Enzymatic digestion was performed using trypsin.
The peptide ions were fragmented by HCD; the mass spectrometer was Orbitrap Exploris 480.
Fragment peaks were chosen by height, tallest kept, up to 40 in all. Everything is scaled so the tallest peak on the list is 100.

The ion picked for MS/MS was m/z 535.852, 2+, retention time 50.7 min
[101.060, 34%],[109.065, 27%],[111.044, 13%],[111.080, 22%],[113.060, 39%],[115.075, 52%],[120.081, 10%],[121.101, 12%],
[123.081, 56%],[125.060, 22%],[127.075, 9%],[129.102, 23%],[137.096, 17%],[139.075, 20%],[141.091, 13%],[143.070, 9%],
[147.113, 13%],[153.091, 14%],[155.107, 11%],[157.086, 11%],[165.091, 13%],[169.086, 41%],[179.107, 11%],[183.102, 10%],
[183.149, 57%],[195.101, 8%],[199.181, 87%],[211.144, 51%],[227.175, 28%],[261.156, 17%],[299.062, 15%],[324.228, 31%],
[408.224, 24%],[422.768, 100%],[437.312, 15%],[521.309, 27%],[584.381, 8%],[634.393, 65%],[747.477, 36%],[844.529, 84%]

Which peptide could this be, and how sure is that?
- LLPLLLFNK (0.99)

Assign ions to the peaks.
y1+ 147.113; y2+ 261.156; y3+ 408.224; y4+ 521.309; y5+ 634.393; y6+ 747.477; y7+ 844.529; y7++ 422.768; b2+ 227.175; b3+ 324.228; b4+ 437.312; y1-H2O+ 129.102; a2+ 199.181; internal LP-CO 183.149; internal LP 211.144; internal PLLLF 584.381; immonium F 120.081

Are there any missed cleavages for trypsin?
No, none.

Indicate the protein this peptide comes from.
Cytochrome P450 (C0Q91_12625, A0A845VSI3, Streptomyces albidoflavus), residues 141 to 149.

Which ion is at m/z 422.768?
m/z 422.768 is y7++: the last 7 residues (PLLLFNK), charge 2+.

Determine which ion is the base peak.
m/z 422.768 is y7++: the last 7 residues (PLLLFNK), charge 2+.